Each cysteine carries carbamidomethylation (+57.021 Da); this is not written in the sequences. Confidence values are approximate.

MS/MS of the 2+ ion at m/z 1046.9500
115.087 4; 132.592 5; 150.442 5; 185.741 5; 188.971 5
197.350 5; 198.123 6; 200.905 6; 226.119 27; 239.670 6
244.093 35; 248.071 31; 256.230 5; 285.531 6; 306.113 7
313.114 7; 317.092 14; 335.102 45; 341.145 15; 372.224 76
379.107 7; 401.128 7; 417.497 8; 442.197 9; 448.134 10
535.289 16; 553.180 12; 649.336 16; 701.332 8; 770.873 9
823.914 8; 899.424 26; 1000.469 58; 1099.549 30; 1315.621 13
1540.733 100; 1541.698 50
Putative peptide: SCSMSPQDTVTSYNYPQK (confidence 99%)
Chemical formula: C87H133N23O33S2
Share of listed intensity explained: 79%
Protein's organism: Homo sapiens
Precursor neutral mass: 2091.885 Da
Stretches of unproven order: S1-C2, M4-S5, P6-Q7, D8-T9, S12-Y13, P16-K18
Assignments:
198.123: int PQ-CO
226.119: int PQ
244.093: int QD
248.071: b2
306.113: int SMS
317.092: b3-H2O
335.102: b3
341.145: int PQD
372.224: y3
442.197: int PQDT
448.134: b4-H2O
535.289: y4
553.180: b5
649.336: y5
770.873: y13^2
899.424: y7
1000.469: y8
1099.549: y9
1315.621: y11
1540.733: y13

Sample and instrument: In terms of species, the sample is from Homo sapiens. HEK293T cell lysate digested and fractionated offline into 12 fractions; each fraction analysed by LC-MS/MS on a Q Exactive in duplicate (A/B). Sample conditions: strain: HEK293T; material: cells; method: Q Exactive, data-dependent MS/MS. Protein cleavage by trypsin. Fragmentation type: HCD.